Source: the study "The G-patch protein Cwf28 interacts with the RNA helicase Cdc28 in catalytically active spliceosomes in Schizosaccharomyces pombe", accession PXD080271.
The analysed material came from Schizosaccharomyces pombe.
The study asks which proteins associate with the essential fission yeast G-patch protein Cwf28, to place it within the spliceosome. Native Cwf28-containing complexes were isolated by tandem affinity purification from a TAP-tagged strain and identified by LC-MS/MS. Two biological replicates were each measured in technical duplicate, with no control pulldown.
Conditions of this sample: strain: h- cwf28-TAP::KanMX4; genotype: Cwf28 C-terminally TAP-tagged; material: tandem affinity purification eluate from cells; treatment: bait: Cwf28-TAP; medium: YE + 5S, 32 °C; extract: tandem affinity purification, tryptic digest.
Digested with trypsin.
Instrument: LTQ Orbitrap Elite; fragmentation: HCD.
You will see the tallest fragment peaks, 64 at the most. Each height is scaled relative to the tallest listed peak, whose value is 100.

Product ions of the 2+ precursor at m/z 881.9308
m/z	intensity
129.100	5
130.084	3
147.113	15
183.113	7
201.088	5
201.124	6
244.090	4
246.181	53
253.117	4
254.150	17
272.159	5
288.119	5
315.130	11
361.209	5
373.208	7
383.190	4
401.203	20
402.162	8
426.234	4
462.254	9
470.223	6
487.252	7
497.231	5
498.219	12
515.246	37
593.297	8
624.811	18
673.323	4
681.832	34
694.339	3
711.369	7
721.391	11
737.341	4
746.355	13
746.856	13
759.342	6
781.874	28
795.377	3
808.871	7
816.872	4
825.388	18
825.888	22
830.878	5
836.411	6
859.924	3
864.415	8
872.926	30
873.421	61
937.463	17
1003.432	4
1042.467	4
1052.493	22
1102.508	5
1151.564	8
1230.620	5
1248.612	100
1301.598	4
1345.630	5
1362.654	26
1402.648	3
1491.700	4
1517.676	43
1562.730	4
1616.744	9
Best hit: LSAENPVDTDKMTDVK, probability 0.99
Molecular formula: C73H123N19O29S
Theoretical neutral mass: 1761.8455 Da
Precursor mass error: +0.9 ppm
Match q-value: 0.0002
Protein's organism: Schizosaccharomyces pombe
Neutral mass: 1761.847 Da
Matched peaks: y1-17 (130.08); y1 (147.11); b2-18 (183.11); internal AE (201.09); b2 (201.12); internal EN (244.09); y2 (246.18); b3-18 (254.15); b3 (272.16); internal SAE (288.12); internal AEN (315.13); y3 (361.21); a4 (373.21); b4-18 (383.19); b4 (401.20); internal SAEN (402.16); y4 (462.25); a5 (487.25); b5-18 (497.23); b5-17 (498.22); b5 (515.25); y5 (593.30); y11^2 (624.81); y12-17^2 (673.32); y12^2 (681.83); b7-17 (694.34); b7 (711.37); y6 (721.39); y13-18^2 (737.34); y13^2 (746.36); y13^2 iso1 (746.86); b14^2 (759.34); y14^2 (781.87); b15^2 (808.87); y15-17^2 (816.87); y15^2 (825.39); y15^2 iso1 (825.89); y7 (836.41); p-18^2 (872.93); p-17^2 (873.42); y8 (937.46); b10 (1042.47); y9 (1052.49); y10 (1151.56); y11 (1248.61); b12 (1301.60); y12-17 (1345.63); y12 (1362.65); b13 (1402.65); y13 (1491.70); b14 (1517.68); y14 (1562.73); b15 (1616.74)